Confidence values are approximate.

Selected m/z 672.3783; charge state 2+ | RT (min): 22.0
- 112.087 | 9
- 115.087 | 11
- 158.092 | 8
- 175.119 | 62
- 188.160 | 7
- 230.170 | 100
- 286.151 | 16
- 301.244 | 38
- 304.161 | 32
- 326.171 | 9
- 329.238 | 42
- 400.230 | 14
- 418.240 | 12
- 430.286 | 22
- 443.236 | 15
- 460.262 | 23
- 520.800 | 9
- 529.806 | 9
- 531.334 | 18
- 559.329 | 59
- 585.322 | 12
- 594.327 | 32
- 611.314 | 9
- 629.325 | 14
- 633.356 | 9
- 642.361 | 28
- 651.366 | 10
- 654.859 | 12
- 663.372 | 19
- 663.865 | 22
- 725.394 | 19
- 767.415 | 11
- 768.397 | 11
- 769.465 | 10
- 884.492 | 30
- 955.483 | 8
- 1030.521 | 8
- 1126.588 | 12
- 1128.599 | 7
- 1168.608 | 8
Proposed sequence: [TMT6plex]-VTEPLDRER
Est. probability: 99%
Formula: C54[13C]4H99N16[15N]O19 | Calculated mass: 1342.7408 Da | Error: +1.0 ppm | Source protein: Cadherin-1 (CDH1, P12830) | Position in protein: 216-224 | Protein's organism: Homo sapiens | Residues whose order the peaks leave open: P4-L5
Annotation: imm(R-NH3) at 112.09, y1-NH3 at 158.09, y1 at 175.12, whole tag at 230.17, y2-H2O at 286.15, a1 at 301.24, y2 at 304.16, internal PLD at 326.17, b1 at 329.24, b2 at 430.29, y3-NH3 at 443.24, y3 at 460.26, b7++ at 520.80, a3 at 531.33, b3 at 559.33, b8++ at 585.32, internal PLDRE at 611.31, parent-H2O++ at 663.37, parent-NH3++ at 663.87, y6-H2O at 767.42, y6-NH3 at 768.40, b5 at 769.47, b6 at 884.49

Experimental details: The sample material stems from Homo sapiens. Recorded for this sample: run type: fraction series; material: cells; fraction: 1. The proteins were cleaved with trypsin. Instrument used: Q Exactive HF. Fragmentation used: HCD.